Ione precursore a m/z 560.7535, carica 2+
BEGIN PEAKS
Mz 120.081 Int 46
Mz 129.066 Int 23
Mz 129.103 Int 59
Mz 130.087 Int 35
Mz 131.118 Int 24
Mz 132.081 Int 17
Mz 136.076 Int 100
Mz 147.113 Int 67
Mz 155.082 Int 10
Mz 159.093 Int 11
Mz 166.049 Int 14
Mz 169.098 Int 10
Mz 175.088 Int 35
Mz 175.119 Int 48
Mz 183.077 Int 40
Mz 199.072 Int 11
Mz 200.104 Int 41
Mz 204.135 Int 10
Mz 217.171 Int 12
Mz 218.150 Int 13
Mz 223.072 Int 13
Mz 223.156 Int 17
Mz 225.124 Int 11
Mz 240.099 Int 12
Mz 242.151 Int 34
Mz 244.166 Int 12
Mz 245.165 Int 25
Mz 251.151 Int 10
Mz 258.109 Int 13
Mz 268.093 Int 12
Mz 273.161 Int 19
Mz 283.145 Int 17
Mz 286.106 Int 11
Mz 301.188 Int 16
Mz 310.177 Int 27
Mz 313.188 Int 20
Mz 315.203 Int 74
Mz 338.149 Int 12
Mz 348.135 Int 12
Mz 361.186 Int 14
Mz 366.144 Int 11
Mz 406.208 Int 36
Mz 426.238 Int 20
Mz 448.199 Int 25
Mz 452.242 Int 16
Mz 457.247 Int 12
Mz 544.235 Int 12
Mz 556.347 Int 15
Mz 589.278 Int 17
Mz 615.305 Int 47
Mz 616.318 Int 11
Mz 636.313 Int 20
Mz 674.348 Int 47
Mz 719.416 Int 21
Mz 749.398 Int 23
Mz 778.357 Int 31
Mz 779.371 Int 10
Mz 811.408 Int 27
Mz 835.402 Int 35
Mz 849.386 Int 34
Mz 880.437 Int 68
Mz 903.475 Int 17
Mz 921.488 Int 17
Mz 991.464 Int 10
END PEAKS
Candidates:
1) [+42.0106]-NEGYGTFYK	fairly high
Theoretical neutral mass: 1119.4873 Da
Precursor mass error: +4.6 ppm
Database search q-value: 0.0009
Species: Bombyx mori
Measured neutral mass: 1119.492 Da
Residues the ladder does not order: N1-E2, G3-T6
Peaks accounted for:
- immonium F, 120.081
- a1+, 129.066
- y1-H2O+, 129.103
- y1-NH3+, 130.087
- immonium Y, 136.076
- y1+, 147.113
- a2+, 258.109
- b2-H2O+, 268.093
- b2+, 286.106
- y2+, 310.177
- y3+, 457.247
- y7+, 835.402

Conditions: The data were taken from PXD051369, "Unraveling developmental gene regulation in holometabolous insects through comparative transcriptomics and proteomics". Sample origin: Bombyx mori. Conditions of this sample: material: whole animal; time: pupa, day 3 post-pupation; stage: pupa. Proteins were proteolysed with trypsin. Instrument and fragmentation method: Orbitrap Exploris 480, HCD.